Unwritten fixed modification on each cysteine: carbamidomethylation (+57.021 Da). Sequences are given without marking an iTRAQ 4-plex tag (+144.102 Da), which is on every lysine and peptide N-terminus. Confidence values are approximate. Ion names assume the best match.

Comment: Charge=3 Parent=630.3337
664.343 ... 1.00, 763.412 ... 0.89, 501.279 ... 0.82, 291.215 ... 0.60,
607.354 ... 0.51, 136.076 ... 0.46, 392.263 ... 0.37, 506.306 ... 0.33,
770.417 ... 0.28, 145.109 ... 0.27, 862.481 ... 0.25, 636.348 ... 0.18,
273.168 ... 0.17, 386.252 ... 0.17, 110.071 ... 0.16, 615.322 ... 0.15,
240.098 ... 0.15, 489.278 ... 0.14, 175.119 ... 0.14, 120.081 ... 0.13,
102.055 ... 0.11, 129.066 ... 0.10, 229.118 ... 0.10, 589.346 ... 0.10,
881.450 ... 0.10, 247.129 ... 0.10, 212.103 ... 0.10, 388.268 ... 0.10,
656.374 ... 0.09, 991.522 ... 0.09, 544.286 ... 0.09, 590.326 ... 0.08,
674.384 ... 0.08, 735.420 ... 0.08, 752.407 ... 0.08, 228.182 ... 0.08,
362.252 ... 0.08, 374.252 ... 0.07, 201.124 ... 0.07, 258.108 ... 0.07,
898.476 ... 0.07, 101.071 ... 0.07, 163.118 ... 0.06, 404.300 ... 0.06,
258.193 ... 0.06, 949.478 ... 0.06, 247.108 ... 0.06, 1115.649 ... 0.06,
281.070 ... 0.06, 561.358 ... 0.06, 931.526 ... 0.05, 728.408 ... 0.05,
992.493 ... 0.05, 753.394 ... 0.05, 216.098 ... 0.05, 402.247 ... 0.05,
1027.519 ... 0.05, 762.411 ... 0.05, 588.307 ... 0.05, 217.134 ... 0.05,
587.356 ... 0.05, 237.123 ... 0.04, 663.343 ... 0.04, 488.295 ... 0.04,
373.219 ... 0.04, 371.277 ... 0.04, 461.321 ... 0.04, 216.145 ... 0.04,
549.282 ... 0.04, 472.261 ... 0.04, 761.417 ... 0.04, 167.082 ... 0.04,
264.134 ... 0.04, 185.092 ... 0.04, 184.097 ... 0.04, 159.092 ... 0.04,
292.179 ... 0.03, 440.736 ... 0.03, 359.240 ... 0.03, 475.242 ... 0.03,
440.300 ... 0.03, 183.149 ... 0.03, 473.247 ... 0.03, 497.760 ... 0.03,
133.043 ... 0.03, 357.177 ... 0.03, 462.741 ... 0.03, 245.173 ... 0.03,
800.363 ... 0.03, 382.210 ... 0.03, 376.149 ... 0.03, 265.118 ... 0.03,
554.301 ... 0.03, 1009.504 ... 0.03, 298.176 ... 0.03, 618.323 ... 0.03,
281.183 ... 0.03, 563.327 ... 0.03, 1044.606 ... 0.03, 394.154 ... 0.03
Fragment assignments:
ion	m/z
b4	664.343
b5	763.412
b3	501.279
y1	291.215
y4	607.354
imm Y	136.076
y2	392.263
y3	506.306
y5	770.417
intact tag	145.109
b6	862.481
a4	636.348
b1	273.168
b2	386.252
int EQ-H2O	240.098
y3-NH3	489.278
imm E	102.055
int ID	229.118
y4-H2O	589.346
y6-NH3	881.450
b7	991.522
y4-NH3	590.326
a5	735.420
y5-H2O	752.407
y2-H2O	374.252
int ID-CO	201.124
int EQ	258.108
y6	898.476
imm Q	101.071
int YT-H2O	247.108
y5-NH3	753.394
int TN	216.098
y7	1027.519
int YT-CO	237.123
y3-H2O	488.295
y6-H2O^2+	440.736
int VEQ	357.177
a1	245.173
int YT	265.118
y7-H2O	1009.504
Possible sequences:
- QIDYVVEQYTNTK | 0.99
Modified residues: only the fixed ones
Chemical formula: C79[13C]6H133N19[15N]2O27
Monoisotopic mass: 1887.9822 Da
Precursor error: -1.5 ppm
Explained intensity: 71%
Cleavages seen: 12 of 12
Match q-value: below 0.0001
Species: Mus musculus
Order taken from the database: none

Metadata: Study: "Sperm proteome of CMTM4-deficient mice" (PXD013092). The origin of the sample is Mus musculus. Protein digestion was performed with trypsin. Spectrometer: Q Exactive.